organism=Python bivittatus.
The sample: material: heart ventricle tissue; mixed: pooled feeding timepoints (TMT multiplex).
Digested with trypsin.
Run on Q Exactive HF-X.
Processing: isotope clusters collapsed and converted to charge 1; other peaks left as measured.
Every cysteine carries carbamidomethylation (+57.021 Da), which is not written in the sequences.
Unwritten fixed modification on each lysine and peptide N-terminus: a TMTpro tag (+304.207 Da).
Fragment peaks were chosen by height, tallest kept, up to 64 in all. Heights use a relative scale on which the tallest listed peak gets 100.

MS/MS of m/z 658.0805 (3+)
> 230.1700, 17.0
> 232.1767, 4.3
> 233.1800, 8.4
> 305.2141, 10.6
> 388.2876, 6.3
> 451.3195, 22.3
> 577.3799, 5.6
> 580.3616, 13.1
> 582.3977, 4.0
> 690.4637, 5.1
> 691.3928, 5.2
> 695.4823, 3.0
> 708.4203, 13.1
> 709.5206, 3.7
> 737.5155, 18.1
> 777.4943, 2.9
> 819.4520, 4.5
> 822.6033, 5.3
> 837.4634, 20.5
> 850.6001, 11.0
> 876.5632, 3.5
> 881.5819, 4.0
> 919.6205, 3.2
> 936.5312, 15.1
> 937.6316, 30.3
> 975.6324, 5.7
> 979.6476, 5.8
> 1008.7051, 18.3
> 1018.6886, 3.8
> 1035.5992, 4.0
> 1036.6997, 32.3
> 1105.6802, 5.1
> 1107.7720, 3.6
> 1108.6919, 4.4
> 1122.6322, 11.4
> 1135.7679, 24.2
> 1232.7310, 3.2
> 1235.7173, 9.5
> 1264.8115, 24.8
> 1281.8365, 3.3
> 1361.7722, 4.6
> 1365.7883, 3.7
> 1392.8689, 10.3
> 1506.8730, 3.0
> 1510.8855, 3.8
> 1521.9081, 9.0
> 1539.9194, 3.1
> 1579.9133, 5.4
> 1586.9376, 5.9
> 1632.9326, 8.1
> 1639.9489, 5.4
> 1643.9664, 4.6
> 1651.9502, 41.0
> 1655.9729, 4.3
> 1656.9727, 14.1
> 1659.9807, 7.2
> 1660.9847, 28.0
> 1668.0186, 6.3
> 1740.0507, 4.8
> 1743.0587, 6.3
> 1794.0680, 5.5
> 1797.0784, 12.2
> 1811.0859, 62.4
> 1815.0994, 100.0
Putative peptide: KISVVEQEK
Match confidence: confident
Modified residues: only the fixed ones | Mass error: +0.5 ppm | Cleavages seen: 8 of 8 | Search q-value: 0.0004 | Protein: Alpha-enolase (LOC103048343, A0A9F2WH56) | Protein positions: 81-89 | Species: Python bivittatus | Measured neutral mass: 1971.220 Da | Order not shown by the fragments: none
What each peak is:
| m/z | ion |
|---|---|
| 451.3195 | y1 |
| 580.3616 | y2 |
| 708.4203 | y3 |
| 837.4634 | y4 |
| 936.5312 | y5 |
| 1035.5992 | y6 |
| 1122.6322 | y7 |
| 1235.7173 | y8 |
| 737.5155 | b1 |
| 850.6001 | b2 |
| 937.6316 | b3 |
| 1036.6997 | b4 |
| 1135.7679 | b5 |
| 1264.8115 | b6 |
| 1392.8689 | b7 |
| 1521.9081 | b8 |
| 691.3928 | y3-NH3 |
| 819.4520 | y4-H2O |
| 919.6205 | b3-H2O |
| 1018.6886 | b4-H2O |
| 709.5206 | a1 |
| 822.6033 | a2 |
| 1008.7051 | a4 |
| 1107.7720 | a5 |
| 305.2141 | intact tag |